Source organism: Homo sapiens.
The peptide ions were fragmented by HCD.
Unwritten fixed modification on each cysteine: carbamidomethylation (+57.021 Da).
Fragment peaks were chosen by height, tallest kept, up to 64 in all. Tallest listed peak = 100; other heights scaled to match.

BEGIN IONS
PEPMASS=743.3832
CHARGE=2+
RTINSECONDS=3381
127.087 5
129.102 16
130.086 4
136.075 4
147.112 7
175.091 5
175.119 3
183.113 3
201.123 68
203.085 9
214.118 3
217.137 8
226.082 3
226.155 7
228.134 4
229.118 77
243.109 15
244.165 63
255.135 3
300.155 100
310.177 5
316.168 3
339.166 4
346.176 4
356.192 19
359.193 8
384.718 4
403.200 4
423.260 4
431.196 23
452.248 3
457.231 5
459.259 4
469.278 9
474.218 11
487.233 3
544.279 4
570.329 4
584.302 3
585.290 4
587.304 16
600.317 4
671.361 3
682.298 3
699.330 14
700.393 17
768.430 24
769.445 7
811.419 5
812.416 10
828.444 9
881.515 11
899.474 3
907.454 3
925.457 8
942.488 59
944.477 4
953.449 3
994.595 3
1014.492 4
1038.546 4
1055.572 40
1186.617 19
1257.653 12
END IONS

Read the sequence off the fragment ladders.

With a charge of 2+, the precursor at m/z 743.3832 amounts to 1484.752 Da as a neutral molecule.

From the C-terminus, the y series, with water plus one proton (19.018) as its origin:
y1 147.112: +128.094 = K
y2 244.165: +97.053 = P
y3 359.193: +115.028 = D
y4 474.218: +115.025 = D
y5 587.304: +113.086 = L/I
y6 700.393: +113.089 = L/I
y7 828.444: +128.051 = Q
y8 942.488: +114.044 = N
y9 1055.572: +113.084 = L/I
y10 1186.617: +131.045 = M
y11 1257.653: +71.036 = A
From: last y ion; to: whole peptide (MH+); difference: 228.11 = maybe D + L/I, or E + V, or M + P; order not shown

b-ion series, N-terminus onward, starting at 1.007 (a proton):
b2 229.118: +228.111 = maybe D + L/I, or E + V, or M + P; order not shown
b3 300.155: +71.037 = A
b4 431.196: +131.041 = M
b5 544.279: +113.083 = L/I
b? 899.474: +355.195 = an open gap

Partial sequence: <228.111>AMLNQLLDDPK. Leu and Ile weigh the same, so both are written L.

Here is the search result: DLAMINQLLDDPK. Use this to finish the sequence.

228.111 Da is DL, whose residues add up to 228.111.
Peptide mass: 1484.754 Da (calculated).

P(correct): 99%
What each peak is: 147.112 (y1); 244.165 (y2); 359.193 (y3); 474.218 (y4); 587.304 (y5); 700.393 (y6); 828.444 (y7); 942.488 (y8); 1055.572 (y9); 1186.617 (y10); 1257.653 (y11); 229.118 (b2); 300.155 (b3); 431.196 (b4); 544.279 (b5); 899.474 (b8); 129.102 (y1-H2O); 130.086 (y1-NH3); 226.155 (y2-H2O); 811.419 (y7-NH3); 925.457 (y8-NH3); 1038.546 (y9-NH3); 201.123 (a2); 403.200 (a4); 175.091 (int. AM-CO); 203.085 (int. AM); 228.134 (int. IN); 243.109 (int. NQ); 316.168 (int. LAM); 356.192 (int. INQ); 457.231 (int. LLDD); 469.278 (int. INQL); 487.233 (int. MINQ)